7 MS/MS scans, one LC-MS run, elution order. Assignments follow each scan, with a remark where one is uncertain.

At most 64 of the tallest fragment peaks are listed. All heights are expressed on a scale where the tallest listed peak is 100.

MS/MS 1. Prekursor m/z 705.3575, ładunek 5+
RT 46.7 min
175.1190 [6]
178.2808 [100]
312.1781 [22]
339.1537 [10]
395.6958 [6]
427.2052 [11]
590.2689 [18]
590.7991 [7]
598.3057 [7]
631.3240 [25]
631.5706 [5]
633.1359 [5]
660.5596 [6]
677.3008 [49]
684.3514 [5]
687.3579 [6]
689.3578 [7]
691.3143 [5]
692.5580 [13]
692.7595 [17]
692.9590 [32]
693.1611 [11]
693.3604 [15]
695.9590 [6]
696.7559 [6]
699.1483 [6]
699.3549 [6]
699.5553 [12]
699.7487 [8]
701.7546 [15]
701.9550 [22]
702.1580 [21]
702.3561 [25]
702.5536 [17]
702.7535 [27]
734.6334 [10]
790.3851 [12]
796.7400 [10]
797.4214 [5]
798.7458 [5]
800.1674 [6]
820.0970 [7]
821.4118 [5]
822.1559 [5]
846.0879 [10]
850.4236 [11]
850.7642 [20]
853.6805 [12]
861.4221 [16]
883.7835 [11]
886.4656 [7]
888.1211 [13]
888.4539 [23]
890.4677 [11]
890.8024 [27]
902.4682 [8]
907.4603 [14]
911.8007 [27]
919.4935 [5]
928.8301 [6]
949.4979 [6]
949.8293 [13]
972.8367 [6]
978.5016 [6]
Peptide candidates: unidentified

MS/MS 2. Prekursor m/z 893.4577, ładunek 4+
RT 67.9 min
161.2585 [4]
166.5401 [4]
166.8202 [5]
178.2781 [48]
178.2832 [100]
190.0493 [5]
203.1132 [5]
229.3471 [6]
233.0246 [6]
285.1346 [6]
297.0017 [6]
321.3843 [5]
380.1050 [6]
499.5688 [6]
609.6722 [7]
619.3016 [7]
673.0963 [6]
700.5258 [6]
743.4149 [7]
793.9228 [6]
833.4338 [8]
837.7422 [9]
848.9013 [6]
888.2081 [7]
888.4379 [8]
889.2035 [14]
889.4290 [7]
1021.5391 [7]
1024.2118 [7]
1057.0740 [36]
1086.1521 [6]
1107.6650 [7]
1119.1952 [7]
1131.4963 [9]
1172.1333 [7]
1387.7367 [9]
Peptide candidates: unassigned

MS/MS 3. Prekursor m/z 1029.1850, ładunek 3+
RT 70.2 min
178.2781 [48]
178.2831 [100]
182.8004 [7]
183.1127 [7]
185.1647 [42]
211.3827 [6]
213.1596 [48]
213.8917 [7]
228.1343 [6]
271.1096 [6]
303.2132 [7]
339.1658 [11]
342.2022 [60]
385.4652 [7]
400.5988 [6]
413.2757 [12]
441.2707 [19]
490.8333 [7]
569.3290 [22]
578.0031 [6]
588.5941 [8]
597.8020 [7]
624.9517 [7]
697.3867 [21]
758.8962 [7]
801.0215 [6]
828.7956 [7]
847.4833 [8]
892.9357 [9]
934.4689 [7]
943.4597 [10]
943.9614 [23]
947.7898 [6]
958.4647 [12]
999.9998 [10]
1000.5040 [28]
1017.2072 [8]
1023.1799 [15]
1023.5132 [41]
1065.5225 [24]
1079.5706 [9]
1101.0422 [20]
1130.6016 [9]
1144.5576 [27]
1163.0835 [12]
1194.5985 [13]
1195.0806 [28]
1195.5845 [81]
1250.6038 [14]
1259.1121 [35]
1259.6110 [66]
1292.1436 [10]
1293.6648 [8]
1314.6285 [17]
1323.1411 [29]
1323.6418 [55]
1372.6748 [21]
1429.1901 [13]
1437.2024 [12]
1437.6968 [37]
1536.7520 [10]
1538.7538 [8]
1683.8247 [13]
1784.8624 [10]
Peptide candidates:
#1 LVEVQQTSAMLTTFNEVDMTAVM[Oxidation]NLRK [0.95]
Elemental formula: C131H221N35O44S3; Explained intensity: 67%; Protein: Dihydrolipoyllysine-residue succinyltransferase component of 2-oxoglutarate dehydrogenase complex (odhB, P16263); Protein positions: 203-229
What each peak is:
185.1647	a2
213.1596	b2
228.1343	internal VQ
303.2132	y2
342.2022	b3
413.2757	a4
441.2707	b4
569.3290	b5
597.8020	y10^2
697.3867	b6
847.4833	y7
892.9357	y15^2
943.4597	y16^2
943.9614	y16^2 13C
958.4647	y25^3
999.9998	y17^2
1023.1799	precursor-18^3
1023.5132	precursor-17^3
1065.5225	y18^2
1079.5706	y9
1101.0422	y19^2
1130.6016	y10-64
1144.5576	y20^2
1163.0835	y21-64^2
1194.5985	y10
1195.0806	y21^2
1250.6038	y22-17^2
1259.1121	y22^2
1259.6110	y22^2 13C
1293.6648	y11
1314.6285	y23-17^2
1323.1411	y23^2
1323.6418	y23^2 13C
1372.6748	y24^2
1437.2024	y25^2
1437.6968	y25^2 13C
1536.7520	y13
1683.8247	y14
1784.8624	y15

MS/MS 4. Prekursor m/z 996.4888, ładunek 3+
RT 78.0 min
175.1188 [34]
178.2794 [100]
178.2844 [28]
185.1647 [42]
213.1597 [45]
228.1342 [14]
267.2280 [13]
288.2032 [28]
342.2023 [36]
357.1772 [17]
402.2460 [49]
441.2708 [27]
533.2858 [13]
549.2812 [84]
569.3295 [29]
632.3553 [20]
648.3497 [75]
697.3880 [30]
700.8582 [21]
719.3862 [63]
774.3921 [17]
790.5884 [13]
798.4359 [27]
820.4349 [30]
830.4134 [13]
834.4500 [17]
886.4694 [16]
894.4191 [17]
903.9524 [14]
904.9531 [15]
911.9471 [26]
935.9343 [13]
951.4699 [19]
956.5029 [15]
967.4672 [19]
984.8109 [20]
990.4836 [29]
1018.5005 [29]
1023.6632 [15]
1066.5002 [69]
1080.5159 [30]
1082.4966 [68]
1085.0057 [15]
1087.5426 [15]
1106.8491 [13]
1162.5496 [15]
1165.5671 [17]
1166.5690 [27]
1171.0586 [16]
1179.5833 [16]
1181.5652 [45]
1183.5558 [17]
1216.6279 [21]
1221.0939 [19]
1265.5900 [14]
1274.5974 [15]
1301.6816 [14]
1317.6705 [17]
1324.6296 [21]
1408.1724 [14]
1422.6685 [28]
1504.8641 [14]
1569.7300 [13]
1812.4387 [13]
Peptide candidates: no peptide assigned

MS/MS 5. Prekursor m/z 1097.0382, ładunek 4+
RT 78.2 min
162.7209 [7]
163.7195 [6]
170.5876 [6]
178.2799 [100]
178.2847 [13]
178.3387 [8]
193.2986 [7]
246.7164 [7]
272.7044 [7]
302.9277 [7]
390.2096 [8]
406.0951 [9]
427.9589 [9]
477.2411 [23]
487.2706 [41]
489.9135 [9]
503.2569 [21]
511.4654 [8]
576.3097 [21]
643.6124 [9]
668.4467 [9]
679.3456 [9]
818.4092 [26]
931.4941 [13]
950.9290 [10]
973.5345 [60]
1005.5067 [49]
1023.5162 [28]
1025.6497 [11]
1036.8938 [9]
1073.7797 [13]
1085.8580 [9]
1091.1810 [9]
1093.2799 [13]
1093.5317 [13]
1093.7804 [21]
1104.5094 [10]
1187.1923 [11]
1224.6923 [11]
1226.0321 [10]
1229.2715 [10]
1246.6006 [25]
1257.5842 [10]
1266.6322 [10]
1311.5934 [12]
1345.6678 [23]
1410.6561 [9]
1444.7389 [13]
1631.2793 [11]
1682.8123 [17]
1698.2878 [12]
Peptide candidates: no reliable match

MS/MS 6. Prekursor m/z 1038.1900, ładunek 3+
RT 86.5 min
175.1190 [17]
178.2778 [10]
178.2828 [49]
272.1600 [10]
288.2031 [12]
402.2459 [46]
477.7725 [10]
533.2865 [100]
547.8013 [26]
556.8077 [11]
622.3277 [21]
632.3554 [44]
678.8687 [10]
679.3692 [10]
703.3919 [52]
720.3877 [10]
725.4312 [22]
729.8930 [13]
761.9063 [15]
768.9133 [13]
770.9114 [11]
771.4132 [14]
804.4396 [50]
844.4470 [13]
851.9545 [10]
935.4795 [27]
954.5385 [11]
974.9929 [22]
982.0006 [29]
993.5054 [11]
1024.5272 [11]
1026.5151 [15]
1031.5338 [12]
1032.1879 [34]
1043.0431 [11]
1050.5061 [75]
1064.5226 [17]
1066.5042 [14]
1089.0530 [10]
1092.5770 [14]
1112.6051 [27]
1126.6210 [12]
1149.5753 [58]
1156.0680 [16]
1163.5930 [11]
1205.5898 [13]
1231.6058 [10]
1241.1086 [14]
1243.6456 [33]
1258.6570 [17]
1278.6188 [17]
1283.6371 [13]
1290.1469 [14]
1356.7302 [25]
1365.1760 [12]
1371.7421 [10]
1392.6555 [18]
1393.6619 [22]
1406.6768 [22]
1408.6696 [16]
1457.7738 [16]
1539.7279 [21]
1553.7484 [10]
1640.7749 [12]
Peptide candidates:
#1 VINIEQAAKSDFDSHTADTIVHITTTER [0.60]
What each peak is:
175.1190	y1
678.8687	y12^2
679.3692	b6-18
720.3877	y6
1032.1879	precursor-18^3
1064.5226	y19-18^2
1356.7302	y12
1393.6619	y25^2
1457.7738	y13

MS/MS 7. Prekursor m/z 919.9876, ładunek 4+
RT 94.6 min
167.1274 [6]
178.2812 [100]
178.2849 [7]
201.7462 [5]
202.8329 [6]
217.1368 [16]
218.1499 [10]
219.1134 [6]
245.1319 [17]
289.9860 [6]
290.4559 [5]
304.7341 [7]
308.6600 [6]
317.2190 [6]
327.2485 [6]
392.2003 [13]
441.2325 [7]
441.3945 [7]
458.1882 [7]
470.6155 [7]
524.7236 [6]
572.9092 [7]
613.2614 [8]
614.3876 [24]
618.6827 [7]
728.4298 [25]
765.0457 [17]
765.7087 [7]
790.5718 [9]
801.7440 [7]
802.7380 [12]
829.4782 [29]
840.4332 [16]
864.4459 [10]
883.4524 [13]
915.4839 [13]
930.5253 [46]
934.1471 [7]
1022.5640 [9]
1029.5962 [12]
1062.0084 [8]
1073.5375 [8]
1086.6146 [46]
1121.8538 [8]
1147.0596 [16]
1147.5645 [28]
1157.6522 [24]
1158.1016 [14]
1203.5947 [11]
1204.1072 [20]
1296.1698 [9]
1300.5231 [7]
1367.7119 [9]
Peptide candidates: unassigned

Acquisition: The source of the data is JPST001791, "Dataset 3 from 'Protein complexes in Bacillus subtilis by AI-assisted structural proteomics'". The sample was obtained from Bacillus subtilis subsp. subtilis str. 168. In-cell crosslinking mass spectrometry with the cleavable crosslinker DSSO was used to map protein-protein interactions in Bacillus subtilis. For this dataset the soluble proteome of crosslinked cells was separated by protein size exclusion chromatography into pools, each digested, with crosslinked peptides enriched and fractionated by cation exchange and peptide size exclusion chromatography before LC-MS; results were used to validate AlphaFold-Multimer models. Cells crosslinked in suspension with DSSO, lysed; soluble proteome fractionated by protein SEC into pools; tryptic digestion; crosslinked peptides enriched by SCX and separated by peptide SEC; Orbitrap Fusion Lumos or Q Exactive HF LC-MS/MS. Experimental condition: strain: 168; material: cells, soluble proteome; treatment: in-cell crosslinking with DSSO; extract: crosslinked peptides enriched by cation exchange and size exclusion chromatography. The digest was prepared with trypsin. Spectrometer: Orbitrap Fusion Lumos.